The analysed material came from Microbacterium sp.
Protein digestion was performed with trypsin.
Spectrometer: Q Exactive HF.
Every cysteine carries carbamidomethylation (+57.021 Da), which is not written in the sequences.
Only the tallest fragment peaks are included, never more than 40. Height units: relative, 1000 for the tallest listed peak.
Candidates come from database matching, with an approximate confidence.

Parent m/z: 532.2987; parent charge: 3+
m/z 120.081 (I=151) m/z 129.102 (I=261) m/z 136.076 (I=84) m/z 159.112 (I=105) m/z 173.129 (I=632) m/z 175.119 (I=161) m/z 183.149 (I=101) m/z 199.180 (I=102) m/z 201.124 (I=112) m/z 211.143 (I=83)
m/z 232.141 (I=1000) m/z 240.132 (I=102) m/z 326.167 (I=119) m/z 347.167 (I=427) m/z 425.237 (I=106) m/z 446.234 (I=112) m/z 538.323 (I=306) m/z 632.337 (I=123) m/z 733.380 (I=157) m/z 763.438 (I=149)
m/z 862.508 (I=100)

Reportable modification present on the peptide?
No, nothing to report.

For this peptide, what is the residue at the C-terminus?
It is arginine (R).

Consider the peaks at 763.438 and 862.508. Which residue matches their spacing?
Delta = 99.070; match: valine (V) (residue mass 99.068).

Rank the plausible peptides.
LPIDVPAGVTVSVDGR
Match confidence: very strong
Competing matches: none in contention

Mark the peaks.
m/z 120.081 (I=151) [n/a] m/z 129.102 (I=261) [n/a] m/z 136.076 (I=84) [n/a] m/z 159.112 (I=105) [n/a] m/z 173.129 (I=632) [internal VT-CO] m/z 175.119 (I=161) [y1] m/z 183.149 (I=101) [a2] m/z 199.180 (I=102) [n/a] m/z 201.124 (I=112) [internal VT] m/z 211.143 (I=83) [b2]
m/z 232.141 (I=1000) [y2] m/z 240.132 (I=102) [n/a] m/z 326.167 (I=119) [n/a] m/z 347.167 (I=427) [y3] m/z 425.237 (I=106) [internal PIDV] m/z 446.234 (I=112) [y4] m/z 538.323 (I=306) [b5] m/z 632.337 (I=123) [y6] m/z 733.380 (I=157) [y7] m/z 763.438 (I=149) [b8]
m/z 862.508 (I=100) [b9]

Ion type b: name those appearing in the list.
b2, b5, b8 and b9.